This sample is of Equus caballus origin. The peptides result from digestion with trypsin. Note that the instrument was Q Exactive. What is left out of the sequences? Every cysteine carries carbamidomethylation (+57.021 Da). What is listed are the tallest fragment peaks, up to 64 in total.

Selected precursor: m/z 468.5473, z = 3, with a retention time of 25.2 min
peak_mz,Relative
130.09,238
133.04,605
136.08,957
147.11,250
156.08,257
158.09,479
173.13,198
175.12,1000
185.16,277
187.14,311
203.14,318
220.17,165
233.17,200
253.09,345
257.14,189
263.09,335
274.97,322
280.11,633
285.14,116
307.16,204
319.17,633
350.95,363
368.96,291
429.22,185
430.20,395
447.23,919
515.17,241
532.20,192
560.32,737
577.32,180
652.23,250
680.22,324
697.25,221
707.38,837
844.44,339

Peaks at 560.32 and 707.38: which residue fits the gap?
Observed 147.06, residue mass 147.07, matched to phenylalanine (F).

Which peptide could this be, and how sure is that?
CFDHHFLQGSR
Confidence: confident

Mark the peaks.
175.12: y1+
319.17: y3+
447.23: y4+
560.32: y5+
707.38: y6+
844.44: y7+
697.25: b5+
158.09: y1-NH3+
429.22: y4-H2O+
430.20: y4-NH3+
133.04: a1+
280.11: a2+
253.09: internal DH
257.14: internal HF-CO
285.14: internal HF